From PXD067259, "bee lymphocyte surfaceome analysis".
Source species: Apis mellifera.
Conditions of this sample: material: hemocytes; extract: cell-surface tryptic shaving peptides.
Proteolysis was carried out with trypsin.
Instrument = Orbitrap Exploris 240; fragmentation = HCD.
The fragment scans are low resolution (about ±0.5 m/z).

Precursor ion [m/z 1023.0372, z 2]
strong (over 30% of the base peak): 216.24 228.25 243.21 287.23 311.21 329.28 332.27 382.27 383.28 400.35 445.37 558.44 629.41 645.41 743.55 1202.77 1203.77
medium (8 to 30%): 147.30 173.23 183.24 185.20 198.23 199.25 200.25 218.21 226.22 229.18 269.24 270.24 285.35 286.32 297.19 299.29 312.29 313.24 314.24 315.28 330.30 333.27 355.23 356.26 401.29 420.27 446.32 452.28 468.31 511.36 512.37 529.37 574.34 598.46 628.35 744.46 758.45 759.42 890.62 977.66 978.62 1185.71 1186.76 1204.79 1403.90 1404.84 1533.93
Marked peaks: 147.30 is y1; 218.21 is y2; 332.27 is y3; 445.37 is y4; 558.44 is y5; 629.41 is y6; 743.55 is y7; 890.62 is y8; 977.66 is y9; 1202.77 is y11; 1403.90 is y13; 228.25 is b2; 329.28 is b3; 400.35 is b4; 315.28 is y3-NH3; 1185.71 is y11-NH3; 311.21 is b3-H2O; 382.27 is b4-H2O; 200.25 is a2 or y2-H2O; 401.29 is b4 isotope; 446.32 is y4 isotope; 744.46 is y7 isotope; 978.62 is y9 isotope; 1203.77 is y11 isotope; 1404.84 is y13 isotope
Rank 1: INTALESNPQSFNALLNAK
Confidence in the match: confident
Formula: C89H145N25O30; Precursor error: +0.5 ppm; Intensity explained: 52%; Bond coverage: 14 of 18; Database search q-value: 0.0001; Taxon: Apis mellifera